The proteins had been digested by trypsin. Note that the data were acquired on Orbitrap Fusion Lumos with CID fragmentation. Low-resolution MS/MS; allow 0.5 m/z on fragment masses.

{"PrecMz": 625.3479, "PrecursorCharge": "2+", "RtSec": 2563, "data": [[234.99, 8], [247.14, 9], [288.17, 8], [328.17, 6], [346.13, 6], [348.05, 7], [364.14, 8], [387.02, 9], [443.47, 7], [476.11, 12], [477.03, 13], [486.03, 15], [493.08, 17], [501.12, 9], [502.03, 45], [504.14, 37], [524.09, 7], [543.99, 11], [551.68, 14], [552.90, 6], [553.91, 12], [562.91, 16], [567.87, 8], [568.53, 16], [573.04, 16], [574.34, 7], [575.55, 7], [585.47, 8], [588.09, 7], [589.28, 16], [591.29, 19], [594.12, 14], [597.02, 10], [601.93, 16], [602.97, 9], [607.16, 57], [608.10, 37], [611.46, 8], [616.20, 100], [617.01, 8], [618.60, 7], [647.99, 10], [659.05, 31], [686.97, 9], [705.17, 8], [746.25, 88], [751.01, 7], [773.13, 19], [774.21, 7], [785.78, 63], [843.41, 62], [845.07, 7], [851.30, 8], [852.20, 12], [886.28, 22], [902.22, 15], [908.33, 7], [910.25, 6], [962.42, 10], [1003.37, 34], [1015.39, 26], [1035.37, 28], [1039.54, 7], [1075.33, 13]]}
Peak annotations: 247.14 b2, 288.17 y2, 348.05 b3, 387.02 y3 or b4-H2O, 476.11 a5, 486.03 b5-H2O, 501.12 y4, 502.03 y10(2+), 504.14 b5, 573.04 b6-H2O, 591.29 b6, 616.20 p-H2O(2+), 647.99 b7, 659.05 y6, 746.25 y7, 902.22 y9, 962.42 b10, 1003.37 y10, 1075.33 b11
Interpretation: VFTGVSGTNVIR
Confidence: very high
Modified residues: none | Bonds covered: 8 of 11 | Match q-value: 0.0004